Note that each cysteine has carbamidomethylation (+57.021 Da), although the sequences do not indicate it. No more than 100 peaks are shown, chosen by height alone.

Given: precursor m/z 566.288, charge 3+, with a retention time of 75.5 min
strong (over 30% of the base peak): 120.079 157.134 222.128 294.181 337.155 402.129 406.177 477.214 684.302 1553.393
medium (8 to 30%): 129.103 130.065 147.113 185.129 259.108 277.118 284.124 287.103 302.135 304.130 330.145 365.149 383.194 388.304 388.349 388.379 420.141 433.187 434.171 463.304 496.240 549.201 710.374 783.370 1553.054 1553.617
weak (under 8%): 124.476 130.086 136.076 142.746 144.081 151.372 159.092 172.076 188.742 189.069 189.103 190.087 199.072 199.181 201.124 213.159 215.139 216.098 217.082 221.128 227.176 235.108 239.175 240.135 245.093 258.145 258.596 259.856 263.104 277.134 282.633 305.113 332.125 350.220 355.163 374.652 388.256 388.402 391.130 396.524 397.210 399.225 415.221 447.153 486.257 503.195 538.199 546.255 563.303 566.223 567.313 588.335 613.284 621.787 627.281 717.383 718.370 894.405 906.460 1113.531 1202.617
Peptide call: ALVDSVLSEVGMSDFK [0.99]
Mods: none | Elemental formula: C74H121N17O26S | Measured neutral mass: 1695.842 Da
Explained peaks: 147.113 y1+; 294.181 y2+; 496.240 y4+; 627.281 y5+; 684.302 y6+; 783.370 y7+; 185.129 b2+; 399.225 b4+; 486.257 b5+; 129.103 y1-H2O+; 130.086 y1-NH3+; 894.405 y8-H2O+; 157.134 a2+; 284.124 int. VDS-H2O; 302.135 int. VDS; 391.130 int. GMSD; 415.221 int. LVDS; 120.079 immonium F

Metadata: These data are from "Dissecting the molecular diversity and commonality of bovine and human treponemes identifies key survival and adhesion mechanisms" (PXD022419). Recorded for this sample: organism: Treponema phagedenis; material: cell pellet. Proteolysis was carried out with trypsin. The data come from Q Exactive.